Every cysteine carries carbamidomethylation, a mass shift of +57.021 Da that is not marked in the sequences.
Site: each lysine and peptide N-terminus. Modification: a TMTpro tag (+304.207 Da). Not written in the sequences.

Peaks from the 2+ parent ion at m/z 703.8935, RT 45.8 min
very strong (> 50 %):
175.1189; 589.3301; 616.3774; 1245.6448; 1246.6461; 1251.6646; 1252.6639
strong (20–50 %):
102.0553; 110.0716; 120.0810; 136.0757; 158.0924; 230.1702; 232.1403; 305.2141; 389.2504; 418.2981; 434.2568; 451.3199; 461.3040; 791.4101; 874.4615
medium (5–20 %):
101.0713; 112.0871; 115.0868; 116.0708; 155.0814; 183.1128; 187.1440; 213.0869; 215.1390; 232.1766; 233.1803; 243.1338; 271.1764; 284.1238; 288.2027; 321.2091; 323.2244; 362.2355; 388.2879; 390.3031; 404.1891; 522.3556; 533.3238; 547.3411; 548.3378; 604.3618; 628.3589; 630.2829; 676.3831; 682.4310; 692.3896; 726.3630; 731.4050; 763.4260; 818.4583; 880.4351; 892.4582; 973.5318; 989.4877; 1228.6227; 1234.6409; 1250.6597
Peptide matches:
1. ELEDTLQVR | 99%
Theoretical neutral mass: 1405.7737 Da | Precursor error: -0.9 ppm | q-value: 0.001 | Source protein: RB1-inducible coiled-coil protein 1 (RB1CC1, Q8TDY2) | Position in protein: 990-998 | Taxon: Homo sapiens | Observed mass: 1405.772 Da
Explained peaks:
mz,ion
175.1189,y1
616.3774,y5
791.4101,b4
305.2141,tag ion
158.0924,y1-NH3
102.0553,imm(E)
434.2568,b1
101.0713,imm(Q)
892.4582,b5
547.3411,b2
731.4050,y6
973.5318,y8
112.0871,imm(R-NH3)
676.3831,b3

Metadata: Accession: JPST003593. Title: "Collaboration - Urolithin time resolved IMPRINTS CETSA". Sample source (organism): Homo sapiens. The sample: strain: HEK293; material: cells; fraction: 2. Protease used: trypsin. Peptides were fragmented with HCD and the spectra were recorded on Q Exactive.